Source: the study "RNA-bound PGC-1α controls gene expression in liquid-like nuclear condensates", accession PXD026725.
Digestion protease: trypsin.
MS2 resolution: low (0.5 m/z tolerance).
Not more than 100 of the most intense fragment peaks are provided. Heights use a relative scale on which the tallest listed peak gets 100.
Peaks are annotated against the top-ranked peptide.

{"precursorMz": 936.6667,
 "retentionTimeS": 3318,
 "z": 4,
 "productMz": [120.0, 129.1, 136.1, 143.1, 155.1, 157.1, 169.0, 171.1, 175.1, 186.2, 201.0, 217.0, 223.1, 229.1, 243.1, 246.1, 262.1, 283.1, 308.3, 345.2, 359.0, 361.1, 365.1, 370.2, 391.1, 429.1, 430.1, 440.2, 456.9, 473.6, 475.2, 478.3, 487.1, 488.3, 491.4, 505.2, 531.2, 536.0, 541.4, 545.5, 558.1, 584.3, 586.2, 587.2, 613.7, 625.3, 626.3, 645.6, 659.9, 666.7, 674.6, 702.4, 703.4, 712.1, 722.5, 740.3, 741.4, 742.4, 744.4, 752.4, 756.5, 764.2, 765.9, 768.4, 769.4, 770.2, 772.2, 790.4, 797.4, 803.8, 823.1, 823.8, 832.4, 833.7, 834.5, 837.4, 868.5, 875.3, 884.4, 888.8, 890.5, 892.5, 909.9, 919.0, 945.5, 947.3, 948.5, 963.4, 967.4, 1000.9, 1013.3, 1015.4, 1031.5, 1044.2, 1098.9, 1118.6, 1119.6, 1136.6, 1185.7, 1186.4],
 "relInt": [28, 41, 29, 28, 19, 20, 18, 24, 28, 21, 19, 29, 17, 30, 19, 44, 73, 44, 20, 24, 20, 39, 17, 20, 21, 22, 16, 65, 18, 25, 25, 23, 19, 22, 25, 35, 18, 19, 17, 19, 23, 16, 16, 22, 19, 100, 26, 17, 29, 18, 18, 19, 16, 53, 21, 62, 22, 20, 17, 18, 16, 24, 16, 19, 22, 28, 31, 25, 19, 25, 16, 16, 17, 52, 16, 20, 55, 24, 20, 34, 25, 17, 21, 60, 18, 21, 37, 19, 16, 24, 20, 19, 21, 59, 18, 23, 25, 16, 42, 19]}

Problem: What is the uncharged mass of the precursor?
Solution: Neutral mass: 3742.638 Da; formula: (m/z − 1.00728) × 4.

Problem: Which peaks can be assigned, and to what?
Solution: 175.1 (y1 +R), 262.1 (y2 +S), 391.1 (y3 +E), 478.3 (y4 +S), 625.3 (y5 +F), 740.3 (y6 +D), 868.5 (y7 +K), 1031.5 (y8 +Y), 1118.6 (y9 +S), 890.5 (y15²⁺), 919.0 (y16²⁺ +G), 1000.9 (y17²⁺ +Y), 1044.2 (y18²⁺ +S), 1136.6 (y20²⁺ +GQ), 246.1 (b2 +MN), 345.2 (b3 +V), 505.2 (b4 +C[Carbamidomethyl]), 157.1 (y1-H2O), 229.1 (b2-NH3), 586.2 (b5-H2O), 587.2 (b5-NH3), 120.0 (imm. F), 136.1 (imm. Y), 626.3 (y5 isotope), 741.4 (y6 isotope)

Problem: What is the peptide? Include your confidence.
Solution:
  MNVC[Carbamidomethyl]VSKQPAIM[Oxidation]PGQSYGLEDGSC[Carbamidomethyl]SYKDFSESR (confidence 0.98)

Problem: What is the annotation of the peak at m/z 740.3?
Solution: The annotation at m/z 740.3 is y6, which stands for the last 6 residues (DFSESR), charge 1+.

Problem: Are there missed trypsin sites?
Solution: 2, on the C-terminal side of K7 and K27.